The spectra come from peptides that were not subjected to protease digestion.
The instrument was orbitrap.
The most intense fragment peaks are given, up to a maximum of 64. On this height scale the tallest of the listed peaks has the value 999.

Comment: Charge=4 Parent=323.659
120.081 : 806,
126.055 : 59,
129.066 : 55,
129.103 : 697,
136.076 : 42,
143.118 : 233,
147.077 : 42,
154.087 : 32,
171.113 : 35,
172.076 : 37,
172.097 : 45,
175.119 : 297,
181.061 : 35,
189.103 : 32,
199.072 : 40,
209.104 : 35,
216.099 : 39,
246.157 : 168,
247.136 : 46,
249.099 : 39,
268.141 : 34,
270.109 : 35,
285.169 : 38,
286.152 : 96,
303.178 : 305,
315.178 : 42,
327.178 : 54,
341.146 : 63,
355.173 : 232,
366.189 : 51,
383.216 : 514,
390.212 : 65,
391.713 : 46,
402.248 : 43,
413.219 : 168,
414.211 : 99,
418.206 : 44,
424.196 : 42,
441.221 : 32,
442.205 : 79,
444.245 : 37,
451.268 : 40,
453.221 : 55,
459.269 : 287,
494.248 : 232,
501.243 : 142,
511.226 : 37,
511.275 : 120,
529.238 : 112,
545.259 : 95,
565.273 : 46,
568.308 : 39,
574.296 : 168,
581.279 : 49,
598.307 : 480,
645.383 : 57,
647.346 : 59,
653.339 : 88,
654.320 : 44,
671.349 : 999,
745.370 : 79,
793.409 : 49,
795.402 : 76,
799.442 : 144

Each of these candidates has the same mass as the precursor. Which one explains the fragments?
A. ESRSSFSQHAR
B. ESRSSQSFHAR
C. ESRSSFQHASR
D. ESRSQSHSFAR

(A)
The b and y ion matches total 6 for A, 4 for B, 3 for C and 2 for D.

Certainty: 0.99
Fragment ions:
y1 175.119
y2 246.157
y3 383.216
y4 511.275
y5 598.307
y6 745.370
y3-NH3 366.189
y4-NH3 494.248
y5-NH3 581.279
b2-H2O 199.072
b3-H2O 355.173
b4-H2O 442.205
b5-H2O 529.238
internal SRSS 418.206
internal SQHA 424.196
F immonium 120.081